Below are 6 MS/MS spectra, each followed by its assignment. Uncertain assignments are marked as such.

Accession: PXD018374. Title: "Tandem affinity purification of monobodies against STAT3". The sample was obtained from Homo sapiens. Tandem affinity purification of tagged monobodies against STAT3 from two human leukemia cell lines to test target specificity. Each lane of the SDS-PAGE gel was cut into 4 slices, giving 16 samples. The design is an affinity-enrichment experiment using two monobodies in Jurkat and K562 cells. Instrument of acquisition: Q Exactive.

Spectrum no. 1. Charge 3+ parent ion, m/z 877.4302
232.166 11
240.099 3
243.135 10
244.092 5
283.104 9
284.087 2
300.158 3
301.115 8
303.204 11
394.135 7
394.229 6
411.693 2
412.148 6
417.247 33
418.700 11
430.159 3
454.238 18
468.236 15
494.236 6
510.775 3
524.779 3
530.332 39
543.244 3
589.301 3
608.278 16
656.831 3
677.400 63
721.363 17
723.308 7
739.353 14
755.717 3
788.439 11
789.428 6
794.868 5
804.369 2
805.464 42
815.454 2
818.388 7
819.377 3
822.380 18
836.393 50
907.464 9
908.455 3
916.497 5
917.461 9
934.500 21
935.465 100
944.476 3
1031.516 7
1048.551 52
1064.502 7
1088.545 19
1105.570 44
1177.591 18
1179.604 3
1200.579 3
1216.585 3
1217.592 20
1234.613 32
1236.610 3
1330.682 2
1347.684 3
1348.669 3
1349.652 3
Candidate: no reliable match

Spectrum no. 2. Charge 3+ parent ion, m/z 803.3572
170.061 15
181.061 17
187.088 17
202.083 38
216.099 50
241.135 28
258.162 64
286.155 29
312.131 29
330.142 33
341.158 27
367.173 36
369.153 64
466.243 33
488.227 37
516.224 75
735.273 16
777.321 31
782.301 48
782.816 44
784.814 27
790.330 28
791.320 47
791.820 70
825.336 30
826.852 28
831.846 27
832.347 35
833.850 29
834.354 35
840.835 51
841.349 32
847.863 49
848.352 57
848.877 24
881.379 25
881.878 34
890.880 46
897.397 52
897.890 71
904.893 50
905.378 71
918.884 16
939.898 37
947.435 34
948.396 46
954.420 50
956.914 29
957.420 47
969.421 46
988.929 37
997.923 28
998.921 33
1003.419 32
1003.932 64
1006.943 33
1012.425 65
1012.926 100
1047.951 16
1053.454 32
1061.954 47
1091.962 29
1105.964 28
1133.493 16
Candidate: none found

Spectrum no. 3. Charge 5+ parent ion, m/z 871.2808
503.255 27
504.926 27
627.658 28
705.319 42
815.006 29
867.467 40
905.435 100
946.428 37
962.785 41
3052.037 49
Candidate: no confident match

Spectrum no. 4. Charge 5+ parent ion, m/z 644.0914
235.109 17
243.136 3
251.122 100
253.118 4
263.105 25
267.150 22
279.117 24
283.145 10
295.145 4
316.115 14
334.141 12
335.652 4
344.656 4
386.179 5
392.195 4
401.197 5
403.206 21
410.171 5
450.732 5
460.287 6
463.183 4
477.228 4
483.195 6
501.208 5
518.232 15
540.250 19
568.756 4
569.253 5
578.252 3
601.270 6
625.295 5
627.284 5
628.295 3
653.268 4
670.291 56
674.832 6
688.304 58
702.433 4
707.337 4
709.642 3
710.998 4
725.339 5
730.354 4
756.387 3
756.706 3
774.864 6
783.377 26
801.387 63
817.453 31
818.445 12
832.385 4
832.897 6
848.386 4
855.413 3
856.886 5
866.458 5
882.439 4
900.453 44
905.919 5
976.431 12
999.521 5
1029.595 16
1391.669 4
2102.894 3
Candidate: unassigned

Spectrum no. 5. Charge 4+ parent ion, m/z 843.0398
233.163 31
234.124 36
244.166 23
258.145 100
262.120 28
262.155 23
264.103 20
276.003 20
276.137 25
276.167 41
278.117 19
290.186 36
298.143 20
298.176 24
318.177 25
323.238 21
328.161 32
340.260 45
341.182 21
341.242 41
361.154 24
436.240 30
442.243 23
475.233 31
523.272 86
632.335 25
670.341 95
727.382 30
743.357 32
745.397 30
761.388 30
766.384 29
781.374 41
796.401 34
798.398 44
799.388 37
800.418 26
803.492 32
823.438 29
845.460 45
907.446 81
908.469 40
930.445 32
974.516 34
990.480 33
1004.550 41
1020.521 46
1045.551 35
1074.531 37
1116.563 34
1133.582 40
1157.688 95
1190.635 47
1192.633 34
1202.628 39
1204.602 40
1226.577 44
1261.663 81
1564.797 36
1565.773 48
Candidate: no peptide assigned

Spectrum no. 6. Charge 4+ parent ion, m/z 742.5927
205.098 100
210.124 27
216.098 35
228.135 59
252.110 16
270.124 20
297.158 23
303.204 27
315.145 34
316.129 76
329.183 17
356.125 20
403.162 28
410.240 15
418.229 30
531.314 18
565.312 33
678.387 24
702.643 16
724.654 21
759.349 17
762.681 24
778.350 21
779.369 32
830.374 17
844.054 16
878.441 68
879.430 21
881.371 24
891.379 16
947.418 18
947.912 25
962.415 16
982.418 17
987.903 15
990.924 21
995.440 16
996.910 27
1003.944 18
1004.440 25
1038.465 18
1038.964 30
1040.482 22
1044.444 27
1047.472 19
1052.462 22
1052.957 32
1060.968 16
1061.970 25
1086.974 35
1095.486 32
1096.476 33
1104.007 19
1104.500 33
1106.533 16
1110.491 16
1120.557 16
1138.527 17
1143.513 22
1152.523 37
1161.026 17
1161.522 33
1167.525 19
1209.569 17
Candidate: no peptide assigned